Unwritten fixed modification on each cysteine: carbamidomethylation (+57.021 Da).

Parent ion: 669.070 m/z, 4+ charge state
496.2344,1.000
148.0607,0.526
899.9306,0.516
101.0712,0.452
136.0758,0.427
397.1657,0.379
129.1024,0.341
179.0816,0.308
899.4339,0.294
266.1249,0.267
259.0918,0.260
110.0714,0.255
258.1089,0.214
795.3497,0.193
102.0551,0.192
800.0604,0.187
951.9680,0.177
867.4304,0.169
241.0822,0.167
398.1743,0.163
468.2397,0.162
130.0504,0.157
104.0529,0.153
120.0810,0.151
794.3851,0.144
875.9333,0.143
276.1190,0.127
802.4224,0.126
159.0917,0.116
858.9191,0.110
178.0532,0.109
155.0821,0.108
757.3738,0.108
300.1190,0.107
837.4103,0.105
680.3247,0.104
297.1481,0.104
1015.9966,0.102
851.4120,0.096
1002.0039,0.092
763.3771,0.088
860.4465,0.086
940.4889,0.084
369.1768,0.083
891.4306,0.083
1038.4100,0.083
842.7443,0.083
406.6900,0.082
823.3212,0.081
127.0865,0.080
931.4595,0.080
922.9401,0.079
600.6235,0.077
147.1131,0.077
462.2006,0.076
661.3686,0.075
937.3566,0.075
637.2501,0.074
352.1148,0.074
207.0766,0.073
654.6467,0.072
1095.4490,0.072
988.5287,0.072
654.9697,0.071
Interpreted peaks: 101.0712 -> a2, 102.0551 -> immonium E, 104.0529 -> immonium M, 110.0714 -> immonium H, 130.0504 -> y1-H2O, 148.0607 -> y1, 258.1089 -> y2-H2O, 259.0918 -> y2-NH3, 266.1249 -> b3, 276.1190 -> y2, 297.1481 -> b6++, 300.1190 -> PSD internal, 397.1657 -> b4, 398.1743 -> b8++, 462.2006 -> b9++, 468.2397 -> a5, 496.2344 -> b5, 680.3247 -> b7, 757.3738 -> b21+++, 795.3497 -> b8, 800.0604 -> b22+++, 842.7443 -> b23+++, 867.4304 -> y15-NH3++, 875.9333 -> y15++, 931.4595 -> y16-NH3++, 1095.4490 -> b11
Best hit: AGHMVPSDQGDMALKMMRLVTQQE, 0.90
Formula: C110H185N33O36S4; Theoretical neutral mass: 2672.2543 Da; Share of listed intensity explained: 53%; Cleavages seen: 11 of 23; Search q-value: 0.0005; Protein: Retinoid-inducible serine carboxypeptidase (SCPEP1, Q9HB40); Protein's organism: Homo sapiens; Order not shown by the fragments: A1-H3, G10-D11, M12-T21

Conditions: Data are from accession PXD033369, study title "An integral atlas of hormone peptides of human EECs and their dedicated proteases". Organism of origin: Homo sapiens. Recorded for this sample: genotype: wild type. The protease here was trypsin. Instrument = Orbitrap Exploris 480.